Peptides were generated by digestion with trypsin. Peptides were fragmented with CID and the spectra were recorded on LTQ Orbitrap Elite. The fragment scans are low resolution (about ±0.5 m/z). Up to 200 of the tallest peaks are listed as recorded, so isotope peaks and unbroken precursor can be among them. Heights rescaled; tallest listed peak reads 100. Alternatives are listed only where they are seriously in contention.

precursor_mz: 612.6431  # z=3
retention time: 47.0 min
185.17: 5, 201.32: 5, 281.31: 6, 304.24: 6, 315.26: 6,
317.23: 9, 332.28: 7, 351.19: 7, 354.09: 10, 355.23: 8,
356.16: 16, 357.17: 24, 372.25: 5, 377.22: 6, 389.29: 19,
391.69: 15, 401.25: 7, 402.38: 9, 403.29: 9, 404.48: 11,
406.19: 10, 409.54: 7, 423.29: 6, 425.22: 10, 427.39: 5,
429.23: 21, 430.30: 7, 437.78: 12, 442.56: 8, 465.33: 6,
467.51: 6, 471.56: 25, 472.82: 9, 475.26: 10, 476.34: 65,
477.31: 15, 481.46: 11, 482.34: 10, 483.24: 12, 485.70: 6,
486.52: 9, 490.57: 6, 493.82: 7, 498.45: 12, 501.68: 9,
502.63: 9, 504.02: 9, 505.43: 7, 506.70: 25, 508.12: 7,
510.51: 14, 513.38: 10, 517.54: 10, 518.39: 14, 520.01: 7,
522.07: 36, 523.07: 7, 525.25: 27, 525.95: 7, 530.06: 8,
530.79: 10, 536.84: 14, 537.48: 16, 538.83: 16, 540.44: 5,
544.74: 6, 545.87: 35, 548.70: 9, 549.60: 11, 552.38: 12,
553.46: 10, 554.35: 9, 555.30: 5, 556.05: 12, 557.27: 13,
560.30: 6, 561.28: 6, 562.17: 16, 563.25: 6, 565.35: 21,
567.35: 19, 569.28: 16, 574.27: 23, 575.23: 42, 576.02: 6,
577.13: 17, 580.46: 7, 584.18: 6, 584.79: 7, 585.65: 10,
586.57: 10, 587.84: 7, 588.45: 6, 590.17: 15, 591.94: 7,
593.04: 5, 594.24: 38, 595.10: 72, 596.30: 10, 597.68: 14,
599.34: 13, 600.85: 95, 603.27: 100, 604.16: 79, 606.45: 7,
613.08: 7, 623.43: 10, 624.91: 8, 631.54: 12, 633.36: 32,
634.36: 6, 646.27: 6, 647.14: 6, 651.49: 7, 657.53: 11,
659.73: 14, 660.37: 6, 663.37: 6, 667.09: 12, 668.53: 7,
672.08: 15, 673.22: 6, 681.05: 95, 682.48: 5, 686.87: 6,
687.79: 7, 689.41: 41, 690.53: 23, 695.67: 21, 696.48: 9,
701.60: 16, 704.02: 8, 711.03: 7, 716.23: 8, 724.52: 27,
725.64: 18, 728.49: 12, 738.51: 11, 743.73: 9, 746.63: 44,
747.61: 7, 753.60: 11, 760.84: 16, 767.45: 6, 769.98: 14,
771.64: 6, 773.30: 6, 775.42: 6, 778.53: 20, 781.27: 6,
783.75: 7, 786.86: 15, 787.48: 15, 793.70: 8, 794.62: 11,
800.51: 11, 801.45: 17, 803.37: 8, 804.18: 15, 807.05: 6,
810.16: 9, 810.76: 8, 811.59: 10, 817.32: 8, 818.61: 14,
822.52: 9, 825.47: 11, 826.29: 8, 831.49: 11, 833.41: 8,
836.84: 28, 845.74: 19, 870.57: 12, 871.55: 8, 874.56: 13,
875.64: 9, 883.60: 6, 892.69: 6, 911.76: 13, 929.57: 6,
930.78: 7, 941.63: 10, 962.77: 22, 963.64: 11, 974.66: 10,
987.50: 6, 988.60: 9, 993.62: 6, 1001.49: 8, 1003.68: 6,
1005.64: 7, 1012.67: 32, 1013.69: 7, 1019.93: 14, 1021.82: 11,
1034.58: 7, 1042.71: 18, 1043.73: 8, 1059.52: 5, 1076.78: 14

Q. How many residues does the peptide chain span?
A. 18 amino acid residues.

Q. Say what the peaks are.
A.
- y3, 332.28
- y4, 389.29
- y10++, 437.78
- y5, 476.34
- y5 13C, 477.31
- b9++, 510.51
- b10++, 538.83
- y12++, 545.87
- y6, 575.23
- b12++, 631.54
- b5, 633.36
- b5 13C, 634.36
- b13++, 681.05
- y7, 689.41
- y7 13C, 690.53
- b14++, 724.52
- b6, 746.63
- b6 13C, 747.61
- b7, 833.41
- y10, 874.56
- y10 13C, 875.64
- y11, 1003.68

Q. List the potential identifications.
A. KFDELISEGGANVSGGQK
Conf.: near certain, 99%

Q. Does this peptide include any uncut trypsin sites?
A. 1 in total, after K1.

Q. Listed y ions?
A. y3, y4, y5, y6, y7, y10, y11 and y12.